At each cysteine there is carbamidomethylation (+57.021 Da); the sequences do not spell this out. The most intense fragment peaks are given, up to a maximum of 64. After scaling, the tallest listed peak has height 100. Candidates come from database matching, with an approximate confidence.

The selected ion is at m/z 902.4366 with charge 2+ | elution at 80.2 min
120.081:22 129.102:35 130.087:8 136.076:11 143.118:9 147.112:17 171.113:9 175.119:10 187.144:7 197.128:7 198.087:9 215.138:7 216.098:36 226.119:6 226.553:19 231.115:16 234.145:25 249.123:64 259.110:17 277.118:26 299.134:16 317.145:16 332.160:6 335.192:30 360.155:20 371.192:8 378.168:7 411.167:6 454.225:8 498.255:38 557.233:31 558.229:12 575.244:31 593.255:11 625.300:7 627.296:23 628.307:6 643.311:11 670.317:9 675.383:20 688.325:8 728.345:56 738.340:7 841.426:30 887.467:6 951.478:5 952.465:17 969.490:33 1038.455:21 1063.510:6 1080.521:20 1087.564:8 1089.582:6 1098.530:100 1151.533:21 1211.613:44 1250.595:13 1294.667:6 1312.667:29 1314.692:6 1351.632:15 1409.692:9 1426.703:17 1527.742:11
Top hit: EFTNTIEQITEYTSK, 0.99
Mods: none
Calculated mass: 1802.8574 Da
Precursor error: +0.7 ppm
Intensity explained: 74%
Bonds covered: 13 of 14
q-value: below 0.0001
Protein: Methyl-accepting transducer domain-containing protein (Ferpe_1331, H9UD15)
Species: Fervidobacterium pennivorans
Neutral mass: 1802.859 Da
Cleavage: one end was not made by the enzyme
Labelled peaks: 147.112 y1 | 234.145 y2 | 335.192 y3 | 498.255 y4 | 627.296 y5 | 728.345 y6 | 841.426 y7 | 969.490 y8 | 1098.530 y9 | 1211.613 y10 | 1312.667 y11 | 1426.703 y12 | 1527.742 y13 | 277.118 b2 | 378.168 b3 | 593.255 b5 | 129.102 y1-H2O | 130.087 y1-NH3 | 951.478 y8-H2O | 952.465 y8-NH3 | 1080.521 y9-H2O | 259.110 b2-H2O | 360.155 b3-H2O | 575.244 b5-H2O | 688.325 b6-H2O | 249.123 a2 | 187.144 internal TI-CO | 197.128 internal TI-H2O | 198.087 internal TN-H2O | 215.138 internal TI | 216.098 internal TN | 299.134 internal TNT-H2O | 317.145 internal TNT | 371.192 internal IEQ | 120.081 imm(F) | 136.076 imm(Y)

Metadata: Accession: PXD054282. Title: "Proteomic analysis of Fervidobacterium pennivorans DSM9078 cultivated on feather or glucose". Taxon: Fervidobacterium pennivorans DSM 9078. Conditions of this sample: strain: DSM 9078; genome: CP003260. Protease used: trypsin. Tandem mass spectra were obtained on Orbitrap Exploris 480.